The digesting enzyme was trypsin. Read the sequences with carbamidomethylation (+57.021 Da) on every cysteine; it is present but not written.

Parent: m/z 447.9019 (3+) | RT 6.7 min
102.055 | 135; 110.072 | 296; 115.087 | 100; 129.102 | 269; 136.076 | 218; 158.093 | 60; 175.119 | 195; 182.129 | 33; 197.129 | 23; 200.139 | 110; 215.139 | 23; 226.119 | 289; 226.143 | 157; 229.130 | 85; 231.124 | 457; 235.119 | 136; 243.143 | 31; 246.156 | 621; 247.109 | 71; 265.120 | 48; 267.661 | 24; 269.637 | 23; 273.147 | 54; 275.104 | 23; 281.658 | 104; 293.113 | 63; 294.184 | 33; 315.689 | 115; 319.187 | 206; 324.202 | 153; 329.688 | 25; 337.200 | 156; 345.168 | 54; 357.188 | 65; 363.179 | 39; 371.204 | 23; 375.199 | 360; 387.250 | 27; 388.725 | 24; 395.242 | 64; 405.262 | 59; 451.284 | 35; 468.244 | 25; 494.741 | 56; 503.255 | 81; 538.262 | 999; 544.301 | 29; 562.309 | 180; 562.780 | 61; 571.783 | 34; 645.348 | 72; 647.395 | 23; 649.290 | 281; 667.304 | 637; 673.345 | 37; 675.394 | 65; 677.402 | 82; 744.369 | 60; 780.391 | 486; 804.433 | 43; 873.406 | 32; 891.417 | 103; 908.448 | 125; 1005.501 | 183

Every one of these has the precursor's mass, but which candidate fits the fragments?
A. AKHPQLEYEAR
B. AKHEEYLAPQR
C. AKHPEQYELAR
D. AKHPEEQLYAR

The answer is A, AKHPQLEYEAR. Matching b and y ions: 17 for A, 6 for B, 8 for C and 8 for D.

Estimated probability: 0.99
Annotated peaks:
m/z 102.06: E immonium
m/z 110.07: H immonium
m/z 136.08: Y immonium
m/z 158.09: y1-17
m/z 175.12: y1
m/z 182.13: b2-18
m/z 200.14: b2
m/z 226.12: internal PQ
m/z 229.13: y2-17
m/z 235.12: internal HP
m/z 246.16: y2
m/z 265.12: internal EY-28
m/z 269.64: y4^2
m/z 273.15: b5-17^2
m/z 275.10: internal EY-18
m/z 281.66: b5^2
m/z 293.11: internal EY
m/z 319.19: b3-18
m/z 329.69: b6-17^2
m/z 337.20: b3
m/z 357.19: y3-18
m/z 363.18: internal HPQ
m/z 375.20: y3
m/z 468.24: internal PQLE
m/z 494.74: y8-17^2
m/z 503.26: y8^2
m/z 538.26: y4
m/z 544.30: b5-18
m/z 562.31: b5
m/z 562.78: y9-18^2
m/z 571.78: y9^2
m/z 647.40: a6
m/z 649.29: y5-18
m/z 667.30: y5
m/z 675.39: b6
m/z 780.39: y6
m/z 804.43: b7
m/z 891.42: y7-17
m/z 908.45: y7
m/z 1005.50: y8